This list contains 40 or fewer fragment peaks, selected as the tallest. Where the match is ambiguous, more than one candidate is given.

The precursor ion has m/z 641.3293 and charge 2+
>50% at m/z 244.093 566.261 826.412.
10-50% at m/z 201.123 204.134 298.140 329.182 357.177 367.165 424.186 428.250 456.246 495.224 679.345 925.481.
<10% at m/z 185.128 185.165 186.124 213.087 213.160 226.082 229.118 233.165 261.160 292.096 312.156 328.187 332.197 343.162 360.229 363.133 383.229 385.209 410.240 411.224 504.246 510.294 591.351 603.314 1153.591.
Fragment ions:
y2: 204.134
y3: 367.165
y4: 424.186
y5: 495.224
y6: 566.261
y7: 679.345
y8: 826.412
y9: 925.481
y11: 1153.591
b3: 244.093
b4: 357.177
b5: 456.246
b6: 603.314
y2-H2O: 186.124
b3-H2O: 226.082
a4: 329.182
a5: 428.250
int(IA): 185.128
int(LV-CO): 185.165
int(DL-CO): 201.123
int(LV): 213.160
int(DL): 229.118
int(FI-CO): 233.165
int(FI): 261.160
int(AGM[Dioxidation]): 292.096
int(DLV): 328.187
int(FIA): 332.197
int(LVF): 360.229
int(AAGM[Dioxidation]): 363.133
Possible peptides: {"GADLVFIAAGM[Dioxidation]GK": "good, 90%"}
Mods: dioxidation on M11; Formula: C56H92N14O18S; Calculated monoisotopic mass: 1280.6435 Da; Precursor error: +0.4 ppm; Intensity explained: 90%; Cleavages seen: 10 of 12; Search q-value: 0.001; Source protein: Cell division protein FtsZ (ftsZ, Q8KGD8); Organism: Chlorobaculum tepidum; Precursor neutral mass: 1280.644 Da

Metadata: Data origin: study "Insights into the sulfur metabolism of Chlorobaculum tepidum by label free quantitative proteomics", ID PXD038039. Species of origin: Chlorobaculum tepidum TLS. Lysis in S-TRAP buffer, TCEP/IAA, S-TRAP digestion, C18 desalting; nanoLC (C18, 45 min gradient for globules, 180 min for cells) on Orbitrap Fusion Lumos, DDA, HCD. Recorded for this sample: material: extracellular sulfur globules; time: 40 hours post incubation. Digestion: trypsin. Which fragmentation method? HCD.